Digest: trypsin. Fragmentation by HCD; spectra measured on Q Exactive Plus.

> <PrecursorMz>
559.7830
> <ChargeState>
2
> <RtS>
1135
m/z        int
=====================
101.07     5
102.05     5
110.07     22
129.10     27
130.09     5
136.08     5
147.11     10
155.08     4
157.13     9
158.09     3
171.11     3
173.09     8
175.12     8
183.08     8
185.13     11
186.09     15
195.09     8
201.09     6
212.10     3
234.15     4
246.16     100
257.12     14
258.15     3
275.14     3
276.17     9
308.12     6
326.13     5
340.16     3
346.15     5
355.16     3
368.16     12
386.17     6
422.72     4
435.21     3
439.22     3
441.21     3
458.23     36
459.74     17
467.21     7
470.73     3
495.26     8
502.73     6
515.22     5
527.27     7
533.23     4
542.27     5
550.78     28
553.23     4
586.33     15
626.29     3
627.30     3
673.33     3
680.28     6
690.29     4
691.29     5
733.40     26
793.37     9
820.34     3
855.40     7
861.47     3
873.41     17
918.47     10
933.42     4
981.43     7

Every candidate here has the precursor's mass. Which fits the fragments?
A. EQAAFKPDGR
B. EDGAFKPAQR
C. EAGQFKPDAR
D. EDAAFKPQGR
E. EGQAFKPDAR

C, that is, EAGQFKPDAR.

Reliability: 0.99
Annotated peaks:
ion	m/z
Imm-Q	101.07
a1+	102.05
y1-NH3+	158.09
a2+	173.09
y1+	175.12
b2-H2O+	183.08
internal GQ	186.09
b2+	201.09
y2+	246.16
internal AGQ	257.12
internal FK	276.17
b4-H2O+	368.16
b4+	386.17
y4-NH3+	441.21
y4+	458.23
y8++	459.74
y9++	495.26
b5-H2O+	515.22
b5+	533.23
prec-H2O++	550.78
y5+	586.33
y6+	733.40
b8-H2O+	855.40
b8+	873.41
y8+	918.47
Probably co-isolated: HGMPQEYEK (2+), giving y1+ 147.11, b2+ 195.09, b3+ 326.13, b6+ 680.28, y6+ 793.37, y8+ 981.43